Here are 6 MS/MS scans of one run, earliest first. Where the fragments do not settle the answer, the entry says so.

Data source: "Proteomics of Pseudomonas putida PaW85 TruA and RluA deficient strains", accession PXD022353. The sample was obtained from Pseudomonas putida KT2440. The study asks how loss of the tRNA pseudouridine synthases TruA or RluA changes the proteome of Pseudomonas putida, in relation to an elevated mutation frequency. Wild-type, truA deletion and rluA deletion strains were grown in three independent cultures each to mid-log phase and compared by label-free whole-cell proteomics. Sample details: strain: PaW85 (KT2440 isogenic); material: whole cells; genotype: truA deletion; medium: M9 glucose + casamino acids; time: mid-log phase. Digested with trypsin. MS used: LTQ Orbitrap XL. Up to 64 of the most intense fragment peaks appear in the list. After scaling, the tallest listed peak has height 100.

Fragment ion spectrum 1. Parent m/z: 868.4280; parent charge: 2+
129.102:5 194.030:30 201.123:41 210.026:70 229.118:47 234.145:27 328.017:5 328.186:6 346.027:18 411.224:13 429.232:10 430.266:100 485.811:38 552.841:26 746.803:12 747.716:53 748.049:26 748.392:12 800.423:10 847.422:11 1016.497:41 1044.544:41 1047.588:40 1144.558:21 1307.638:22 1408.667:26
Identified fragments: [(234.15, "y2 +SK"), (430.27, "y4 +PV"), (800.42, "y8"), (1016.50, "y10 +TD"), (1144.56, "y11 +Q"), (1408.67, "y13 +TY"), (229.12, "b2 +N[Deamidated]L"), (328.19, "b3 +V"), (429.23, "b4 +T"), (129.10, "y1-H2O"), (411.22, "b4-H2O"), (201.12, "a2")]
Suggested sequence: N[Deamidated]LVTYQTDANGQPVSK, probable
Modified residues: deamidation on N1; Molecular formula: C74H118N20O28

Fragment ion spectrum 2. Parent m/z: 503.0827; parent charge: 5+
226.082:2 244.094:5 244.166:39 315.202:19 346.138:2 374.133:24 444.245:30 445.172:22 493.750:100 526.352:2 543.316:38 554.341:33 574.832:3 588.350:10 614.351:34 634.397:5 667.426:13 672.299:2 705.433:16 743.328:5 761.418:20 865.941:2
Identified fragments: [(588.35, "y5"), (574.83, "y10++"), (865.94, "y15++"), (554.34, "b6"), (667.43, "b7 +I")]
Suggested sequence: VRGVAAIIGC[Carbamidomethyl]DIHPLHNVSVLNR as its M+1 isotope, uncertain or VRGVAALIGC[Carbamidomethyl]DIHPLHNVSVLNR as its M+1 isotope, outside chance

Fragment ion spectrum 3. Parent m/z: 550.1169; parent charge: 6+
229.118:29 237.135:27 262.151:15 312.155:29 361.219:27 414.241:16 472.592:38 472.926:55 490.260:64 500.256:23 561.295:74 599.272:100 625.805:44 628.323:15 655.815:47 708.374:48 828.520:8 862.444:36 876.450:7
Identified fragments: [(262.15, "y2 +SR"), (361.22, "y3 +V"), (490.26, "y4 +E"), (561.30, "y5 +A"), (708.37, "y6 +F"), (876.45, "y8 +PA"), (472.59, "y13+++"), (312.16, "internal-PVD"), (628.32, "internal-PFFHV"), (472.93, "y13+++ iso1")]
Suggested sequence: SMVEWHGIPFFHVPVDPKDKAPAFAEVSR as its M+2 isotope, probable
Modified residues: none; Molecular formula: C154H225N39O40S

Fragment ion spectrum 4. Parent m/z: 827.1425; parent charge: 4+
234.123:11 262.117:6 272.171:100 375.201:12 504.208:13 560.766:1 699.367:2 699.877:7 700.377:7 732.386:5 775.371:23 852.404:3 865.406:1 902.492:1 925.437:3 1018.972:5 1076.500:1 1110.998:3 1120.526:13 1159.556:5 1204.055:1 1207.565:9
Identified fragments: [(272.17, "y2 +PR"), (775.37, "y7"), (925.44, "y16++"), (1111.00, "y20++"), (262.12, "b2 +NF"), (375.20, "b3 +L"), (234.12, "a2"), (504.21, "internal-PAGYD")]
Suggested sequence: NFLFTYLGQANGEFTQRPDAQMPAGYDPR as its M+1 isotope, uncertain

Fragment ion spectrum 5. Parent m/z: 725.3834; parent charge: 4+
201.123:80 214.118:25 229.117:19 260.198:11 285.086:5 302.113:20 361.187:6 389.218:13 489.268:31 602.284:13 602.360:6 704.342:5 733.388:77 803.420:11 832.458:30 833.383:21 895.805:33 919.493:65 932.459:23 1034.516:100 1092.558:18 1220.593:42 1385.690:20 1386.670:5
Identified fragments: [(704.34, "y6"), (833.38, "y7 +E"), (932.46, "y8 +V"), (1386.67, "y12"), (1092.56, "y20++"), (895.81, "y24+++"), (214.12, "b2 +NV"), (361.19, "b3 +F")]
Suggested sequence: NVFLQLNADKIAGKPEN[Deamidated]IVENMINGR, uncertain or NVFLQLN[Deamidated]ADKIAGKPENIVENMINGR, outside chance

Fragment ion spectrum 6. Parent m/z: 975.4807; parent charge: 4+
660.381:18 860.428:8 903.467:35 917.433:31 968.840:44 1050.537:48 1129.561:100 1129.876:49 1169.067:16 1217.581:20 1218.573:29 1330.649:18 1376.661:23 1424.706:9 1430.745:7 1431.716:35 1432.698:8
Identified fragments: [(660.38, "y6"), (903.47, "y8 +NE"), (1050.54, "y9 +F"), (860.43, "b15++"), (1424.71, "b26++"), (1330.65, "b24-H2O++")]
Suggested sequence: MIMHPANPKLDDQDLSAIRDPDGFAVFNEMVALAR as its M+1 isotope, uncertain or MIMHPAN[Deamidated]PKLDDQDLSAIRDPDGFAVFNEMVALAR, outside chance